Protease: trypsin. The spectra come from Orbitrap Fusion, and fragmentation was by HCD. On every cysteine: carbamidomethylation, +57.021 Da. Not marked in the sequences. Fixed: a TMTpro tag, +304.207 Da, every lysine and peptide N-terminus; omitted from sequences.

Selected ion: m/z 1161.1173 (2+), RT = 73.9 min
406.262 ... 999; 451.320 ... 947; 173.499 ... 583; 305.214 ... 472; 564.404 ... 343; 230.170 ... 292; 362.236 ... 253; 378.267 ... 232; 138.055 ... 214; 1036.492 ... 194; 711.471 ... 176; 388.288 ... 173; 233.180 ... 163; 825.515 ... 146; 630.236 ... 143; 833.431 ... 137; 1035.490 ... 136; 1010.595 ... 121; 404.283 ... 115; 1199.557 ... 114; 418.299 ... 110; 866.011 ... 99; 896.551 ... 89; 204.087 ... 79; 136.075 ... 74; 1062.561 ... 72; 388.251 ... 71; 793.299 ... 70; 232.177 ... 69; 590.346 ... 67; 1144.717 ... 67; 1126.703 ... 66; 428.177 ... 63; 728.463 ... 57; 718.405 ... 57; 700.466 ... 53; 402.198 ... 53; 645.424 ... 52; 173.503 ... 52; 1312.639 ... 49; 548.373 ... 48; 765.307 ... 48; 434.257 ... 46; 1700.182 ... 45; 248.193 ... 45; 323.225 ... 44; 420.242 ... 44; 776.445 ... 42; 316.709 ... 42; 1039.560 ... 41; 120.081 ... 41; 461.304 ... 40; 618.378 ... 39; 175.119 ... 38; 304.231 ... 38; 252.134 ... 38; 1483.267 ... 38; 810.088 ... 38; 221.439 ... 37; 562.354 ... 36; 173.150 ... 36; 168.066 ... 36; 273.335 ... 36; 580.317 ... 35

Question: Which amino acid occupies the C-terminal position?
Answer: Lysine, i.e. K.

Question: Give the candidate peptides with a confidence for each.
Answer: {"TPSQDSDYINANFIK": "very strong, 99%"}

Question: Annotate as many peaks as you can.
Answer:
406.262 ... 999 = b1; 451.320 ... 947 = y1; 173.499 ... 583 = unknown; 305.214 ... 472 = intact tag; 564.404 ... 343 = y2; 230.170 ... 292 = unknown; 362.236 ... 253 = unknown; 378.267 ... 232 = a1; 138.055 ... 214 = unknown; 1036.492 ... 194 = unknown; 711.471 ... 176 = y3; 388.288 ... 173 = unknown; 233.180 ... 163 = unknown; 825.515 ... 146 = y4; 630.236 ... 143 = internal-PSQDSD; 833.431 ... 137 = b5; 1035.490 ... 136 = b7; 1010.595 ... 121 = y6; 404.283 ... 115 = unknown; 1199.557 ... 114 = unknown; 418.299 ... 110 = unknown; 866.011 ... 99 = unknown; 896.551 ... 89 = y5; 204.087 ... 79 = unknown; 136.075 ... 74 = Y immonium; 1062.561 ... 72 = unknown; 388.251 ... 71 = unknown; 793.299 ... 70 = unknown; 232.177 ... 69 = unknown; 590.346 ... 67 = b3; 1144.717 ... 67 = unknown; 1126.703 ... 66 = unknown; 428.177 ... 63 = internal-PSQD; 728.463 ... 57 = unknown; 718.405 ... 57 = b4; 700.466 ... 53 = unknown; 402.198 ... 53 = unknown; 645.424 ... 52 = unknown; 173.503 ... 52 = unknown; 1312.639 ... 49 = unknown; 548.373 ... 48 = unknown; 765.307 ... 48 = unknown; 434.257 ... 46 = unknown; 1700.182 ... 45 = unknown; 248.193 ... 45 = unknown; 323.225 ... 44 = unknown; 420.242 ... 44 = unknown; 776.445 ... 42 = unknown; 316.709 ... 42 = unknown; 1039.560 ... 41 = unknown; 120.081 ... 41 = F immonium; 461.304 ... 40 = unknown; 618.378 ... 39 = unknown; 175.119 ... 38 = unknown; 304.231 ... 38 = unknown; 252.134 ... 38 = unknown; 1483.267 ... 38 = unknown; 810.088 ... 38 = unknown; 221.439 ... 37 = unknown; 562.354 ... 36 = unknown; 173.150 ... 36 = unknown; 168.066 ... 36 = unknown; 273.335 ... 36 = unknown; 580.317 ... 35 = unknown

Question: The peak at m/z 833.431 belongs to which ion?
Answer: Peak m/z 833.431 -> b5: the first 5 residues (TPSQD), charge 1+.

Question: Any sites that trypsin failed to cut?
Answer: Zero.